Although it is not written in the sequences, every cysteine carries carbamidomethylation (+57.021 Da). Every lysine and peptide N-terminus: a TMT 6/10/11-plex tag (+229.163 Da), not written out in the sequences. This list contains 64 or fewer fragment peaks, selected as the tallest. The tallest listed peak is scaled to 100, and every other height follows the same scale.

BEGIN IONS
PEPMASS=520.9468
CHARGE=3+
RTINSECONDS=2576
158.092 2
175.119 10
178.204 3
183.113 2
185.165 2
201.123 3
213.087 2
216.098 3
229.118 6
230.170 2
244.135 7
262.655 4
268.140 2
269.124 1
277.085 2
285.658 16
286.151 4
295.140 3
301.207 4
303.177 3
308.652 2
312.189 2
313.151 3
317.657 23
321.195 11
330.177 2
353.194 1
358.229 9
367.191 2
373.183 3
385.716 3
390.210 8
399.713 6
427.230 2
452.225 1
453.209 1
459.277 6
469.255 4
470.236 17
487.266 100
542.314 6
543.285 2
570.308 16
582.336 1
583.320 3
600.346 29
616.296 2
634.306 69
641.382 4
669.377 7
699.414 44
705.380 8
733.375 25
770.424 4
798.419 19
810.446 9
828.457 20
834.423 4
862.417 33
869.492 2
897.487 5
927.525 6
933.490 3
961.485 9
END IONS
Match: AGEM[Oxidation]VEVLPSQR
Posterior probability: 0.99
Other contenders: -
PTMs: oxidation on M4; Formula: C63[13C]4H114N17[15N]O22S; Calculated mass: 1559.8180 Da; Explained intensity: 83%; Backbone bonds with an ion: 11 of 11; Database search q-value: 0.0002; From protein: SEC14-like protein 4 (Sec14l4, Q8R0F9); Protein's organism: Mus musculus
Matched peaks: 158.092 is y1-NH3, 175.119 is y1, 201.123 is internal VE-CO, 216.098 is internal SQ, 229.118 is internal VE, 230.170 is cleaved tag, 244.135 is y4++, 277.085 is internal EM[Oxidation], 286.151 is y2-NH3, 295.140 is internal PSQ-H2O, 301.207 is b1, 303.177 is y2, 313.151 is internal PSQ, 358.229 is b2, 373.183 is y3-NH3, 390.210 is y3, 459.277 is a3, 469.255 is b3-H2O, 470.236 is y4-NH3, 487.266 is b3, 570.308 is b4-CH4SO, 582.336 is y5-H2O, 583.320 is y5-NH3, 600.346 is y5, 616.296 is b4-H2O, 634.306 is b4, 669.377 is b5-CH4SO, 699.414 is y6, 705.380 is a5, 733.375 is b5, 798.419 is b6-CH4SO, 810.446 is y7-H2O, 828.457 is y7, 834.423 is a6, 862.417 is b6, 897.487 is b7-CH4SO, 927.525 is y8, 933.490 is a7, 961.485 is b7

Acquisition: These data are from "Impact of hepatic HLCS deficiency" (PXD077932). The sample under study is from Mus musculus. Experimental condition: run type: fraction series; material: liver; genotype: Hlcs floxed; time: 24 h fasted; tmt mix: eGFP-injected control and iCre-injected Hlcs liver knockout; fraction: 24. The digestion used trypsin. Instrument and fragmentation method: Orbitrap Fusion Lumos, HCD.